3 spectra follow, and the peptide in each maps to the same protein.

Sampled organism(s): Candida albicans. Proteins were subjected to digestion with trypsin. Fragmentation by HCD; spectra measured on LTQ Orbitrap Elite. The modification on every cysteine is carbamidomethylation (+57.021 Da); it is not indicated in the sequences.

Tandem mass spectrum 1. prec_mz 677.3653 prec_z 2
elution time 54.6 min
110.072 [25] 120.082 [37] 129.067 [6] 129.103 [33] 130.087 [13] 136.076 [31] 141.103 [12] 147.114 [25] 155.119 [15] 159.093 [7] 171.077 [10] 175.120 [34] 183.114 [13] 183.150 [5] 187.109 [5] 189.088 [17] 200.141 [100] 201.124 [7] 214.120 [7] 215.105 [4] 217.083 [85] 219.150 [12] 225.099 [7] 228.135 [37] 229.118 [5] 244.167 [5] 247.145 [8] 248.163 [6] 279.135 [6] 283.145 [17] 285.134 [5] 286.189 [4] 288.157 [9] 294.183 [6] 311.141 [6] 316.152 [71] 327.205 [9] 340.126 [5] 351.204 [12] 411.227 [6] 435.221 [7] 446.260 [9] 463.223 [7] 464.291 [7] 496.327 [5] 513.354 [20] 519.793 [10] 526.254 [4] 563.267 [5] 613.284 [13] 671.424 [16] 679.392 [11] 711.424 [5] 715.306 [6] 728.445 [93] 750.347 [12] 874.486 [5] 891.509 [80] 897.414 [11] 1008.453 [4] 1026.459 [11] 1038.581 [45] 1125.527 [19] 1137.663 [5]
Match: TDVFYGGTPIKR [99%]
Marked peaks: y1 175.12, y4 513.35, y6 671.42, y7 728.45, y8 891.51, y8++ 446.26, y9 1038.58, y9++ 519.79, b2 217.08, b3 316.15, b4 463.22, y2-NH3 286.19, y4-NH3 496.33, y7-NH3 711.42, y8-NH3 874.49, a2 189.09, a3 288.16, int. DV-CO 187.11, int. DV 215.11, int. VF-CO 219.15, int. VF 247.15, int. FY-CO 283.15, int. FY 311.14, F immonium 120.08, Y immonium 136.08

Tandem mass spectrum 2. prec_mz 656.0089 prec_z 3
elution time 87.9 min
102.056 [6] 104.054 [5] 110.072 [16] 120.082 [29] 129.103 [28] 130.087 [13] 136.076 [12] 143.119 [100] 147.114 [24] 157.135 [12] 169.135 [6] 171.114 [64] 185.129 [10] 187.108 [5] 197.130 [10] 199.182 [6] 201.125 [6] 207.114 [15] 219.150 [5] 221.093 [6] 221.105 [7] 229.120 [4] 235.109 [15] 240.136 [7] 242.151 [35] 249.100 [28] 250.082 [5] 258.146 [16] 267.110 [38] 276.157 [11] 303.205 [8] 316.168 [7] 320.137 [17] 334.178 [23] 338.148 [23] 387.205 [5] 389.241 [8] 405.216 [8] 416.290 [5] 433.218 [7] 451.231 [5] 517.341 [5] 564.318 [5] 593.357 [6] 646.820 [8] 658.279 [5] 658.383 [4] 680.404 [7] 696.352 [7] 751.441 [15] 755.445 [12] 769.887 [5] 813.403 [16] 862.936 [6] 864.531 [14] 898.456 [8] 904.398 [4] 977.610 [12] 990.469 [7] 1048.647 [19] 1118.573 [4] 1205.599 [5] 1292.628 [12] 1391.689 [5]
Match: GLAVSFVSSKEDEEVLEK [99%]
Marked peaks: y1 147.11, y2 276.16, y3 389.24, y8 990.47, y9 1118.57, y10 1205.60, y11 1292.63, y11++ 646.82, y12 1391.69, y12++ 696.35, y13++ 769.89, y14++ 813.40, y15++ 862.94, y16++ 898.46, b2 171.11, b3 242.15, y1-H2O 129.10, y1-NH3 130.09, y2-H2O 258.15, a2 143.12, int. LA-CO 157.14, int. LA 185.13, int. VS 187.11, int. EV-CO 201.13, int. SF-CO 207.11, int. EV 229.12, int. SF 235.11, int. VSF-H2O 316.17, int. VSF 334.18, int. AVSF 405.22, E immonium 102.06, F immonium 120.08

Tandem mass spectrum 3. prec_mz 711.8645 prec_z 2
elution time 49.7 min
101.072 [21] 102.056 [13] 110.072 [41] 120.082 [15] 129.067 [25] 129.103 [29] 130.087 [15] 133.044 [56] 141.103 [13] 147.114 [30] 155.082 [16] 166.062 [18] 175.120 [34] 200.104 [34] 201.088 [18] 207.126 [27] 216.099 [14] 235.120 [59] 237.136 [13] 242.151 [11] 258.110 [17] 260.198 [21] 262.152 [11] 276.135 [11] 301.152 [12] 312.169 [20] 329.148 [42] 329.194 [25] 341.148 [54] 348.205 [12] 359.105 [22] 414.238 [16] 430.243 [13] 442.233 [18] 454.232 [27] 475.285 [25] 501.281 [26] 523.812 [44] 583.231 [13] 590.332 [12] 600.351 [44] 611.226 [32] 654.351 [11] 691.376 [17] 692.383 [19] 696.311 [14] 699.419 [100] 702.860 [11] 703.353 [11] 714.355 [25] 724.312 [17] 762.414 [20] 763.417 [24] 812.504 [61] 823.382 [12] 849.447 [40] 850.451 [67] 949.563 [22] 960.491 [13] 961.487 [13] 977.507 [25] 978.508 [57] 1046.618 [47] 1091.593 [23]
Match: DTCPHIVVATPGR [99%]
Marked peaks: y1 175.12, y3 329.19, y4 430.24, y5 501.28, y6 600.35, y7 699.42, y8 812.50, y9 949.56, y9++ 475.29, y10 1046.62, y10++ 523.81, y12++ 654.35, b5 611.23, b6 724.31, b7 823.38, y3-NH3 312.17, b3-H2O 359.11, a5 583.23, precursor-H2O++ 702.86, precursor-NH3++ 703.35, int. PHI 348.21, H immonium 110.07, C(cam) immonium 133.04

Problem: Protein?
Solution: ATP-dependent RNA helicase SUB2 (SUB2, A0A1D8PKZ3).

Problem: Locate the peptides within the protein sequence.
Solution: TDVFYGGTPIKR (149-160), DTCPHIVVATPGR (169-181), GLAVSFVSSKEDEEVLEK (391-408).

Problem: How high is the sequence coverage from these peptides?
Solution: The protein has 433 residues and they cover 43 of them (10%).